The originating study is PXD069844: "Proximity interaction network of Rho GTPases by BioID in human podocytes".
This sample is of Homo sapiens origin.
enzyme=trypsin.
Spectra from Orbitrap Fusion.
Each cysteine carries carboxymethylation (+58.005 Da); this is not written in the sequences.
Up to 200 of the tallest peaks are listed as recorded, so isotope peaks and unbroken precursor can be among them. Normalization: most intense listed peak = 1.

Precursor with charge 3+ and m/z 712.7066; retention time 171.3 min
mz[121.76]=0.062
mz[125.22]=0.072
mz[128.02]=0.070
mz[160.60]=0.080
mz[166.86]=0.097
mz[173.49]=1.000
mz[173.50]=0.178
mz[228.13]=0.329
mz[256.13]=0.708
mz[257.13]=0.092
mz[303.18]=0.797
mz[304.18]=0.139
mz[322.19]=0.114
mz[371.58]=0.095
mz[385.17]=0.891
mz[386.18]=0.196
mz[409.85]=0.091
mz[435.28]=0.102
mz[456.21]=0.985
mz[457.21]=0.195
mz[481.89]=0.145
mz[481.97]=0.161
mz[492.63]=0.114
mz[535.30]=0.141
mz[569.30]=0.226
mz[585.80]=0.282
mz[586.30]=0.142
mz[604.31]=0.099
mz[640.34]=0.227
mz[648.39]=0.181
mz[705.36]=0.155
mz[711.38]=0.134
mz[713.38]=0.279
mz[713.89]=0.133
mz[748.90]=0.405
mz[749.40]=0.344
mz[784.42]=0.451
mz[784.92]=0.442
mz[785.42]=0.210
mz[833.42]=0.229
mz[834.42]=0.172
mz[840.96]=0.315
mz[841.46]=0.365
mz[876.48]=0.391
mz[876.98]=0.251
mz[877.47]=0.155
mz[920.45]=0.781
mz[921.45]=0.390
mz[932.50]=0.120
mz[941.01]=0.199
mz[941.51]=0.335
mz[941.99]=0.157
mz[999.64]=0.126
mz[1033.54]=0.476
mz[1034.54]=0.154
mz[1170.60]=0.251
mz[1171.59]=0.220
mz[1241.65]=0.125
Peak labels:
- 303.18: y2
- 604.31: y5
- 705.36: y6
- 833.42: y8
- 920.45: y9
- 1033.54: y10
- 1170.60: y11
- 585.80: y11++
- 1241.65: y12
- 748.90: y15++
- 784.42: y16++
- 840.96: y17++
- 876.48: y18++
- 941.01: y19++
- 256.13: b3
- 385.17: b4
- 456.21: b5
- 569.30: b6
- 640.34: b7
- 932.50: y19-NH3++
- 877.47: b10-H2O
- 228.13: a3
- 322.19: internal-LAH
- 257.13: b3 isotope
- 304.18: y2 isotope
- 386.18: b4 isotope
- 457.21: b5 isotope
- 586.30: y11++ isotope
- 749.40: y15++ isotope
- 784.92: y16++ isotope
- 785.42: y16++ 2nd isotope
- 834.42: y8 isotope
- 841.46: y17++ isotope
- 876.98: y18++ isotope
- 921.45: y9 isotope
- 941.51: y19++ isotope
- 1034.54: y10 isotope
Possible sequences:
* [Formyl]-GAVEALAAALAHISGATSVDQR	very likely
Modified residues: formylation on the N-terminus; Molecular formula: C90H150N28O32; Theoretical neutral mass: 2135.0971 Da; Share of listed intensity explained: 77%; Bond coverage: 13 of 21; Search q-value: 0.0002; Species: Homo sapiens; Observed mass: 2135.098 Da